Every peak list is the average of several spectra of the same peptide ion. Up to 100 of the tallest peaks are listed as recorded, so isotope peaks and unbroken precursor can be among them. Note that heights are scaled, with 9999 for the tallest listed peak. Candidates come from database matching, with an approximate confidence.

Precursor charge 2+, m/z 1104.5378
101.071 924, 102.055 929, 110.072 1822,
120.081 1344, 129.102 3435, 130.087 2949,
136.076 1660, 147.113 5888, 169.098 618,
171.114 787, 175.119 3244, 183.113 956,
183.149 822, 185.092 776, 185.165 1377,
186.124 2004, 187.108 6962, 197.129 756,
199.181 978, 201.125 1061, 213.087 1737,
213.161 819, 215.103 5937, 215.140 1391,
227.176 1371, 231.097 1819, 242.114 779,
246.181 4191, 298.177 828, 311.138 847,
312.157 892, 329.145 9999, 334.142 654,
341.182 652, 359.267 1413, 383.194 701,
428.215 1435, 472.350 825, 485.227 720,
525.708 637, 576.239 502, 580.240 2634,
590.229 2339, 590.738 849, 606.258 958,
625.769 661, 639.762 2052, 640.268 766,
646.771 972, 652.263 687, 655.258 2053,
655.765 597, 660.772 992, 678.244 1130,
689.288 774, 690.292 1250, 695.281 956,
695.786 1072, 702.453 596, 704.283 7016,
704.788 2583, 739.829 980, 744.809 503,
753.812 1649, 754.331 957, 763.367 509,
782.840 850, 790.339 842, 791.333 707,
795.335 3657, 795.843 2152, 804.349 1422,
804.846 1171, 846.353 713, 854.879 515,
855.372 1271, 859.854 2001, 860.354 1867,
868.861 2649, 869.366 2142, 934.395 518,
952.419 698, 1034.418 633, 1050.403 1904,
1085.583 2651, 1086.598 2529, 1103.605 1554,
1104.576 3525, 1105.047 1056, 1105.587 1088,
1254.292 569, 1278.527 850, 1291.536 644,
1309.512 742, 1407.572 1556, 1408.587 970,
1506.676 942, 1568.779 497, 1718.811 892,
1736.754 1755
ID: DVNVPDIGSDEVEVTEILVK, carrying a potassium ion in place of a proton (+37.956 Da) at an undetermined site
Confidence: secure
Protein's organism: Escherichia coli
Marked peaks:
b3: 329.145
a2: 187.108
b2: 215.103
y1: 147.113
y2: 246.181
y1-H2O: 129.102
y1-NH3: 130.087
b10: 1050.403
b13: 1407.572
b4: 428.215
y3: 359.267
b13+i: 1408.587
immonium E: 102.055
int(VPD): 312.157
b12: 1278.527
b3-H2O: 311.138
y4: 472.350
int(PDIG): 383.194
y14: 1568.779

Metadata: Sample organism: Escherichia coli. The fragments were produced by HCD.